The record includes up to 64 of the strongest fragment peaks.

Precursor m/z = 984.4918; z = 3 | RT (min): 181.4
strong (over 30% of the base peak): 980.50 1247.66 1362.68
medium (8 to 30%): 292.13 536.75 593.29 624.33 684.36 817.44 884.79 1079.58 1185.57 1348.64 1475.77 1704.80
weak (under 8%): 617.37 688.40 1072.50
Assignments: 617.37 -> y6 | 688.40 -> y7 +A | 817.44 -> y8 +E | 980.50 -> y9 +Y | 1079.58 -> y10 +V | 1247.66 -> y12 +PA | 624.33 -> y12^2+ | 1362.68 -> y13 +D | 1475.77 -> y14 +I | 1072.50 -> b10 | 536.75 -> b10^2+ | 1185.57 -> b11 +L | 593.29 -> b11^2+ | 1348.64 -> b12 +Y | 1704.80 -> b15 +QID | 292.13 -> internal YQ
Candidate peptides:
  EGSEVKEGQQLYQIDPAVYEATLANAK | strong
Modifications: none; Monoisotopic mass: 2950.4560 Da; Mass error: -0.8 ppm; Matched intensity: 95%; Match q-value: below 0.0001; Source protein: Probable efflux pump periplasmic linker TtgA (ttgA, Q88N30); Residues: 80-106; Protein's organism: Pseudomonas putida; Measured neutral mass: 2950.454 Da; Residues whose order the peaks leave open: E1-Q10, P16-A17, T22-K27

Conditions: Biological source: Pseudomonas putida KT2440. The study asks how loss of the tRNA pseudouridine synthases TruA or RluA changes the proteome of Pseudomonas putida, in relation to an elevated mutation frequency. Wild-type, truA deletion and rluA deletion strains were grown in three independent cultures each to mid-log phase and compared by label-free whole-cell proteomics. Sample conditions: strain: PaW85 (KT2440 isogenic); material: whole cells; genotype: wild type; medium: M9 glucose + casamino acids; time: mid-log phase. Proteolysis was carried out with trypsin. Spectra were acquired on LTQ Orbitrap XL.